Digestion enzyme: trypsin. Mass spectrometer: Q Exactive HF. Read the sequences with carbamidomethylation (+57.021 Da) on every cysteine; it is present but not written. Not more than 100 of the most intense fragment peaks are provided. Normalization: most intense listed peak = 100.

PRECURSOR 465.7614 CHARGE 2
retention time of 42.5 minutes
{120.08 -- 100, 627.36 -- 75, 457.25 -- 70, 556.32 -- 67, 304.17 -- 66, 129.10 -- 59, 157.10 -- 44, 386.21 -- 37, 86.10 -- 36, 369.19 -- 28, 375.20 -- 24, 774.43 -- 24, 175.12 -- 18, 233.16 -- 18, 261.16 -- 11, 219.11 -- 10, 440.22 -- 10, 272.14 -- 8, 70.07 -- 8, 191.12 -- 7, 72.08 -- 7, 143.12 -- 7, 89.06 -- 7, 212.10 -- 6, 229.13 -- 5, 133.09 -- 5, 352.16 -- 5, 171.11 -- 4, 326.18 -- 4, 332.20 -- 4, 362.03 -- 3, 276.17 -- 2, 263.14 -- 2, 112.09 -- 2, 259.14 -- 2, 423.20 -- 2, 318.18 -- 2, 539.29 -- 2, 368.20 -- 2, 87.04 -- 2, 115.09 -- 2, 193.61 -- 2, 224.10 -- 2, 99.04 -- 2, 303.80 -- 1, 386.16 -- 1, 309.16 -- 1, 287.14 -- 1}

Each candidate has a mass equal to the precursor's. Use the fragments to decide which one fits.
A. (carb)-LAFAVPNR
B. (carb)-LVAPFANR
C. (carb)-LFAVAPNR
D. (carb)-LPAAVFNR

Result: C, (carb)-LFAVAPNR. The number of matched b and y ions is 6 for A, 3 for B, 10 for C and 3 for D.

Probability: 90%
Marked peaks: {"imm P": 70.07, "imm V": 72.08, "imm L/I": 86.10, "imm R-NH3": 112.09, "imm F": 120.08, "a1": 129.10, "internal AV-CO": 143.12, "b1": 157.10, "internal AV": 171.11, "y1": 175.12, "internal FA-CO": 191.12, "internal PN": 212.10, "internal FA": 219.11, "y4²⁺": 229.13, "y2-NH3": 272.14, "a2": 276.17, "b2": 304.17, "internal FAV": 318.18, "y3-H2O": 368.20, "y3-NH3": 369.19, "b3": 375.20, "y3": 386.21, "y4-NH3": 440.22, "y4": 457.25, "y5-NH3": 539.29, "y5": 556.32, "y6": 627.36, "y7": 774.43}